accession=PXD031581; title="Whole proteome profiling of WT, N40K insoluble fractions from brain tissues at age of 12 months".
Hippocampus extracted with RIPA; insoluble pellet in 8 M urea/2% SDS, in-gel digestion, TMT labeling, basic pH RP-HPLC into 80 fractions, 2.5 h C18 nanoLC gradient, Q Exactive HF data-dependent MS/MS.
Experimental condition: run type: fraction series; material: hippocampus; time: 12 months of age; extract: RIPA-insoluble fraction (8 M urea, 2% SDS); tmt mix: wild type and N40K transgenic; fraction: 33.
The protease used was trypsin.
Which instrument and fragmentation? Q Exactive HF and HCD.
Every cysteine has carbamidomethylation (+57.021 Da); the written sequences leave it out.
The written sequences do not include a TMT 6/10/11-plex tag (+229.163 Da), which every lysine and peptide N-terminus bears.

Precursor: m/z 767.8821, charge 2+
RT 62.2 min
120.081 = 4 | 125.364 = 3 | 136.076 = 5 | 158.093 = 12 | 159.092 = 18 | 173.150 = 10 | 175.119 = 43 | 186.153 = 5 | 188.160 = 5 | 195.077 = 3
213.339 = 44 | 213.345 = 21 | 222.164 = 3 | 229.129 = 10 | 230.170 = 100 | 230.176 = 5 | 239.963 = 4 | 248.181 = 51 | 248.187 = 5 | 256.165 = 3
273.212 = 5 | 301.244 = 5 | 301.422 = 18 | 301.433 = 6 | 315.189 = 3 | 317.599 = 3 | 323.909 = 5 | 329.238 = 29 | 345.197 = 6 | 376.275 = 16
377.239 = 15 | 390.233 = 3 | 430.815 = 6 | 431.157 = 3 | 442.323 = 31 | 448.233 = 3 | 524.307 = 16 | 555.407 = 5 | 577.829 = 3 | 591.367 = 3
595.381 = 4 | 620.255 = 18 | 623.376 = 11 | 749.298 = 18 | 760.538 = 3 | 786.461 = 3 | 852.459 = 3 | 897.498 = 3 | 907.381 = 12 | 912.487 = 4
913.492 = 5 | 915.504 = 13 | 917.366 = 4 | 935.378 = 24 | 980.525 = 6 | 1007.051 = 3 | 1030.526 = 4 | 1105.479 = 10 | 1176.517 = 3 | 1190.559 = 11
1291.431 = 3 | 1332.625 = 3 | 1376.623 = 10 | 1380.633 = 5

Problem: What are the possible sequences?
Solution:
1. DCDEWVAAIAR (0.99)

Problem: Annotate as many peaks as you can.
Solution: 230.170: whole tag | 175.119: y1 | 935.378: b5 | 749.298: b4 | 620.255: b3 | 159.092: imm. W | 915.504: y8 | 158.093: y1-NH3 | 907.381: a5 | 1190.559: y10 | 1105.479: b7 | 229.129: y2-NH3 | 345.197: b1 | 917.366: b5-H2O | 1030.526: y9 | 786.461: y7 | 897.498: y8-H2O | 431.157: int DEW | 1176.517: b8 | 256.165: int AAI